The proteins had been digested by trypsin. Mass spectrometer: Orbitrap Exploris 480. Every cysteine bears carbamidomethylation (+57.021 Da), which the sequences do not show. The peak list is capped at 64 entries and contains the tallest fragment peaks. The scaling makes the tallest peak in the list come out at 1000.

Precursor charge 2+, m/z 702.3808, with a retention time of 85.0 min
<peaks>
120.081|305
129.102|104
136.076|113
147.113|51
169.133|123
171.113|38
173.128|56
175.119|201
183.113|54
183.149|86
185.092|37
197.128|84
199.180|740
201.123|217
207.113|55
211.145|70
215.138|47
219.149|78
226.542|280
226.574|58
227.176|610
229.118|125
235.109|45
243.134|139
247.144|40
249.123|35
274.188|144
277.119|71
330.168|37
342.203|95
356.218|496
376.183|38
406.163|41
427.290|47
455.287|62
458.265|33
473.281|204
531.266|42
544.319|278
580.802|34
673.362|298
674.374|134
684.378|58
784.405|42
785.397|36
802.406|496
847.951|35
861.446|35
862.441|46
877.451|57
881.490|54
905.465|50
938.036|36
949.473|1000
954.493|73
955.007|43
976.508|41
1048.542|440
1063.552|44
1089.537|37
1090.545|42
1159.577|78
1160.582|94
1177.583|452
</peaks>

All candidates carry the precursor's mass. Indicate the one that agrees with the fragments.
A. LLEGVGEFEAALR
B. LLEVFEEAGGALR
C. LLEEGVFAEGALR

Choice B, LLEVFEEAGGALR. Counting the matched b and y ions gives 5 for A, 11 for B and 5 for C.

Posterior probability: 99%
Annotation: 120.081 immonium F; 175.119 y1; 199.180 a2; 201.123 int. EV-28; 215.138 int. LE-28; 219.149 int. VF-28; 227.176 b2; 229.118 int. EV; 243.134 int. LE; 247.144 int. VF; 249.123 int. FE-28; 277.119 int. FE; 342.203 int. LEV; 356.218 b3; 376.183 int. EVF; 406.163 int. FEE; 427.290 a4; 455.287 b4; 473.281 y5; 544.319 y6; 673.362 y7; 802.406 y8; 949.473 y9; 1048.542 y10; 1159.577 y11-18; 1160.582 y11-18 13C; 1177.583 y11